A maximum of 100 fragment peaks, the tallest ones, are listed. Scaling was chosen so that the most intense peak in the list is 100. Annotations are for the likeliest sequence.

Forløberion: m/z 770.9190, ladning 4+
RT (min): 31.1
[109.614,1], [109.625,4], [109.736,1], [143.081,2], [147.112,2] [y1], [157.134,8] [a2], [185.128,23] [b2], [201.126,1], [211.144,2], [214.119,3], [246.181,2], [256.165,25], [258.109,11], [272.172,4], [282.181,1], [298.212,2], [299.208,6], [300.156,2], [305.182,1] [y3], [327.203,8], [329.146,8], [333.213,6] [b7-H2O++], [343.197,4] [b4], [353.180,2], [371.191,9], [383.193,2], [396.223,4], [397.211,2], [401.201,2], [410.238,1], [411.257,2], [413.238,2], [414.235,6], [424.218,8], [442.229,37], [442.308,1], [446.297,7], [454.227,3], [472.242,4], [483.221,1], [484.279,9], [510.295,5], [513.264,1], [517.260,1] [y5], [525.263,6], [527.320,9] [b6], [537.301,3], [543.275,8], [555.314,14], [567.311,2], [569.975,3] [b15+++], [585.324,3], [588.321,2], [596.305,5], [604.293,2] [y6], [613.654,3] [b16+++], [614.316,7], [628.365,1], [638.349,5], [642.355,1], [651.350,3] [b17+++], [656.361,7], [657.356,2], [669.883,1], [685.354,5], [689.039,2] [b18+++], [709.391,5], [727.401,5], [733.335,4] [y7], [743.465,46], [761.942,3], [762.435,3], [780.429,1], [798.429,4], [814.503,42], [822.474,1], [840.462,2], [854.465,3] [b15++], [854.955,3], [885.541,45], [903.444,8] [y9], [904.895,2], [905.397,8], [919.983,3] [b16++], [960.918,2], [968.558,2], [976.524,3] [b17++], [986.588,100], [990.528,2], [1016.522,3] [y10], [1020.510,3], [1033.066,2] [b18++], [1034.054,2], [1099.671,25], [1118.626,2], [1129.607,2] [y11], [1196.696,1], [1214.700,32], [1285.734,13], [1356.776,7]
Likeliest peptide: IASAIARKNKWMAEHMLLLGIESPDGTK, 85%
Chemical formula: C136H226N38O39S2
Calculated mass: 3079.6311 Da
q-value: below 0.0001
Protein: Phosphoenolpyruvate carboxykinase [GTP] (pckG, B2URF0)
Observed mass: 3079.647 Da
Probable second peptide in the scan: LAAADITAAPTVLSVK, 2+, precursor 770.95. Ions: 246.181 (y2), 256.165 (b3), 327.203 (b4), 442.229 (b5), 446.297 (y4), 555.314 (b6), 656.361 (b7), 727.401 (b8), 743.465 (y7), 798.429 (b9), 814.503 (y8), 885.541 (y9), 986.588 (y10), 1099.671 (y11), 1214.700 (y12), 1285.734 (y13), 1356.776 (y14)

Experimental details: Material from Akkermansia muciniphila ATCC BAA-835 was analysed. Digestion enzyme: trypsin. Instrument used: Orbitrap Exploris 480. Fragmentation used: HCD.